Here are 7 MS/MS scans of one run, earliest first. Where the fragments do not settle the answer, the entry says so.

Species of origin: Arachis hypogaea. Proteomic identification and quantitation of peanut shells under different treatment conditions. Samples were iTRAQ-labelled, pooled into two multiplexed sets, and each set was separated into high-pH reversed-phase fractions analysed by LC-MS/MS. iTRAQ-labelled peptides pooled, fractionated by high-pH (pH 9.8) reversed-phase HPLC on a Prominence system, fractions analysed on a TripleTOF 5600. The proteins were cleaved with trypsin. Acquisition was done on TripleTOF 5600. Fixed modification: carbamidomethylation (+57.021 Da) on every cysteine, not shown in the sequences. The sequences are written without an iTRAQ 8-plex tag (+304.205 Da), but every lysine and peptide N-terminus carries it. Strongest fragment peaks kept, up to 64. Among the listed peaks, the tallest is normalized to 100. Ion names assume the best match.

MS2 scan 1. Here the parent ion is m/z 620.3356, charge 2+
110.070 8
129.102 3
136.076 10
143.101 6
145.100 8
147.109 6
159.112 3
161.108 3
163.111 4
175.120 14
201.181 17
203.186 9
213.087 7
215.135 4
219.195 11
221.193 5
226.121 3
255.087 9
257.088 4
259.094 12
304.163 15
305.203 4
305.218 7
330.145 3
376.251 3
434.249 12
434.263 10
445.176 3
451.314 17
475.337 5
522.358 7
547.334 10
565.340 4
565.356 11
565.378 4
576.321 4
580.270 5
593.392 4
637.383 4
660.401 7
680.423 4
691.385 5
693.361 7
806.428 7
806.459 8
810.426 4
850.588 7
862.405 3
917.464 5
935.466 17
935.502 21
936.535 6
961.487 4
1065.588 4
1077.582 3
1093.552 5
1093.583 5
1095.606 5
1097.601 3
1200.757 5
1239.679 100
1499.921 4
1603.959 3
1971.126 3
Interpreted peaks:
175.120 y1
304.163 y2
434.249 b1
547.334 b2
580.270 y4
693.361 y5
806.428 y6
936.535 b5
1065.588 b6
Proposed peptide: EIIFEER 0.70

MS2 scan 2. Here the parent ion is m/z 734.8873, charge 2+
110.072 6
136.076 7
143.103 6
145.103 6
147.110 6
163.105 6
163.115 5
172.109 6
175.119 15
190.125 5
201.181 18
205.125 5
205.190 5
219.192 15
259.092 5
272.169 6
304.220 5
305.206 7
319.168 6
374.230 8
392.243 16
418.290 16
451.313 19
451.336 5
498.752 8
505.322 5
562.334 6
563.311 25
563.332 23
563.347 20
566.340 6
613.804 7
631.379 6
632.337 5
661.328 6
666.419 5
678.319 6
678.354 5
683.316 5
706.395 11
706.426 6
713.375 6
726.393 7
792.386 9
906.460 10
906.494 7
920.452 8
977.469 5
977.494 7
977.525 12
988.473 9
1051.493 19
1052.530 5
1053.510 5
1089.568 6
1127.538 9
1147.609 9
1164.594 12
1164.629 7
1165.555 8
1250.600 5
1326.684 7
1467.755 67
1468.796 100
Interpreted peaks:
175.119 y1
418.290 b1
563.332 y5
661.328 y6-NH3
678.354 y6
726.393 parent-NH3(2+)
792.386 y7
906.460 b5
920.452 y8
977.494 b6
1051.493 y9
1147.609 b8
Proposed peptide: IMQNN(+0.98)AAVFR 0.99
Modifications: deamidation on N5
Precursor mass error: -14.3 ppm

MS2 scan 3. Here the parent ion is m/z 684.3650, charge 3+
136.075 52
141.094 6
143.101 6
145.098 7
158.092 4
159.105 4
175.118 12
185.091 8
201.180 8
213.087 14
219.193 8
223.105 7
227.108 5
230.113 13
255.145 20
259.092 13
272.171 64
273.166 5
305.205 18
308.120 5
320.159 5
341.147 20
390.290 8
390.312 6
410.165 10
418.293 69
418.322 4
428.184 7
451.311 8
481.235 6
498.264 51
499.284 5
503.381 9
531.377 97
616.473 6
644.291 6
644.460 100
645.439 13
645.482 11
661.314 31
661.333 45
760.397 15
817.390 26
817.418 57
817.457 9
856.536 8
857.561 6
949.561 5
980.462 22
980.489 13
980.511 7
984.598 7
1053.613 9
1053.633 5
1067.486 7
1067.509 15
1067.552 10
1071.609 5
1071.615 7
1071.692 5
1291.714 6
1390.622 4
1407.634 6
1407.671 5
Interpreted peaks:
136.075 imm. Y
158.092 y1-NH3
175.118 y1
185.091 internal PD-CO
213.087 internal PD
255.145 y2-NH3
272.171 y2
308.120 internal SYG
320.159 internal YGV
418.293 b1
481.235 y4-NH3
498.264 y4
503.381 a2
531.377 b2
616.473 a3
644.460 b3
661.333 y5
760.397 y6
817.418 y7
856.536 b5
980.489 y8
984.598 b6
1053.633 b7-H2O
1067.509 y9
1071.615 b7
1291.714 b9
1390.622 y12-NH3
Proposed peptide: ILLPDQSYGVYPEPR 0.99
Modifications: only the fixed ones
Precursor mass error: -15.1 ppm
From protein: NADH:flavin oxidoreductase/NADH oxidase N-terminal domain-containing protein (Ahy_Scaffold9g108598, A0A444WMX5)
Protein positions: 184-198

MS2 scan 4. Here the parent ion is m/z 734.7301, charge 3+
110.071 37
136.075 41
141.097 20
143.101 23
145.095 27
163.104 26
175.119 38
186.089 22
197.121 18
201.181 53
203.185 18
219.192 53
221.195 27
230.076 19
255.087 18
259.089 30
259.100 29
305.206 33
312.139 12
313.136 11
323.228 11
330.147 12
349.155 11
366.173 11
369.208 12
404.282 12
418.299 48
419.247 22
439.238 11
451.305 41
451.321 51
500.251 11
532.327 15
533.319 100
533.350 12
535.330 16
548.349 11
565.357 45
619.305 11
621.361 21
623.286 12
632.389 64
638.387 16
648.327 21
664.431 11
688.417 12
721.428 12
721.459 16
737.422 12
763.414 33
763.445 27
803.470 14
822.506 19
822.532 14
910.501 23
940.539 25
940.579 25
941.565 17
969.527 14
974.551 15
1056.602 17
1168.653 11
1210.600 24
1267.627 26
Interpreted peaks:
418.299 b1
451.321 y1
532.327 y8(2+)
533.319 b2
565.357 y2
632.389 b3
664.431 y3
721.459 y4
763.445 b4
822.506 y5
910.501 b5
1210.600 b8
1267.627 b9
Proposed peptide: LDVMFNN(+0.98)AGITGVNK 0.65 / LDVMFN(+0.98)NAGITGVNK 0.30
The peaks do not settle the modification site.

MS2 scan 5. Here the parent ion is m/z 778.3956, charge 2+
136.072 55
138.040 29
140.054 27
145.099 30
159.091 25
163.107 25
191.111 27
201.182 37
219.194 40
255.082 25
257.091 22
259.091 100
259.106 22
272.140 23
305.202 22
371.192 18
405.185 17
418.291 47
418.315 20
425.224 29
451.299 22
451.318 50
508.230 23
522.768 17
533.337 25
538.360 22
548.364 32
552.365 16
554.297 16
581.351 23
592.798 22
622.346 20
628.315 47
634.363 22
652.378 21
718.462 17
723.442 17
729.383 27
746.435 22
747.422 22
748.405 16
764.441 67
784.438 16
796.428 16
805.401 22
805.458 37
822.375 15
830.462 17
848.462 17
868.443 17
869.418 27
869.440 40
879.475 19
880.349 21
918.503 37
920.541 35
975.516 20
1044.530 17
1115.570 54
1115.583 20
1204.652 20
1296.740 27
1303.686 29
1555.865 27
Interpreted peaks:
136.072 imm. Y
418.291 b1
918.503 b5
975.516 b6
1044.530 b7-H2O
1115.583 b8-H2O
1303.686 b10
Proposed peptide: IEEELGSAAVYA 0.70

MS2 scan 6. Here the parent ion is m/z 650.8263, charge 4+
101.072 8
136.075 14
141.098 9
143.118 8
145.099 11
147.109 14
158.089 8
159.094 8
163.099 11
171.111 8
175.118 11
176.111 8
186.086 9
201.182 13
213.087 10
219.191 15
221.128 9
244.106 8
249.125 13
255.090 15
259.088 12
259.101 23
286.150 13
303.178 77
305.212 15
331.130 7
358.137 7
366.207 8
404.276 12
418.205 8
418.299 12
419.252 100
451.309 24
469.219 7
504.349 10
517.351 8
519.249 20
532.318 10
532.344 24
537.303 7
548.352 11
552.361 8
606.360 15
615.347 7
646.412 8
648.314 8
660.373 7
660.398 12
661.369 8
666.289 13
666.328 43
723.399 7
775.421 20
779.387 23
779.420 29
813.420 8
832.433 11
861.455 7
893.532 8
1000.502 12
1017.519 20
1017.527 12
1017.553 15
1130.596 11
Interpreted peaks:
143.118 internal GL-CO
171.111 internal GL
175.118 y1
186.086 internal GQ
221.128 internal FT-CO
249.125 internal FT
286.150 y2-NH3
303.178 y2
305.212 cleaved tag
358.137 internal N(+0.98)GQG
418.205 y3
419.252 b1
504.349 a2
519.249 y4
532.344 b2
648.314 y5-H2O
660.398 b3
666.328 y5
775.421 b4
832.433 b5
1000.502 b7-NH3
1017.527 b7
1130.596 b8
Proposed peptide: NLQN(+0.98)GQGLFTSDQILFTDQR 0.98
Modifications: deamidation on N4
Precursor mass error: -16.3 ppm
From protein: Peroxidase (Ahy_B01g053028, A0A445AQW6)
Protein positions: 260-279

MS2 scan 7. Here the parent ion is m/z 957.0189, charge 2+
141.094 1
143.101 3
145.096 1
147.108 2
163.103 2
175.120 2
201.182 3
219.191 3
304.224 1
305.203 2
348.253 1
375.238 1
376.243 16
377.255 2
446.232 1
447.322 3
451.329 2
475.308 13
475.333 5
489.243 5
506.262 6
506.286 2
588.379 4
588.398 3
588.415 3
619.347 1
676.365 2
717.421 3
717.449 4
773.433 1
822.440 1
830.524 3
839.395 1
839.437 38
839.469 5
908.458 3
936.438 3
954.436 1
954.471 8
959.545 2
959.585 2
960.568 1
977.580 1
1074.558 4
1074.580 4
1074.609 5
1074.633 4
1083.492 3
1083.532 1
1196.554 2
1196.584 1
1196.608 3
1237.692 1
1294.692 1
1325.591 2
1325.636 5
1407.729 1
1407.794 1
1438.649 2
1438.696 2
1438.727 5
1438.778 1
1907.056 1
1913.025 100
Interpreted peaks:
175.120 y1
348.253 a1
376.243 b1
447.322 a2
489.243 y4-NH3
588.398 b3
619.347 y5
676.365 y6
717.449 b4
830.524 b5
839.437 y7
954.471 y8
959.585 b6
1074.609 b7
1083.492 y9
1196.584 y10
1294.692 b9
1325.636 y11
1407.794 b10
1438.727 y12
1913.025 parent
Proposed peptide: AVIELEN(+0.98)YGLPFSR 0.99
Modifications: deamidation on N7
Precursor mass error: -0.9 ppm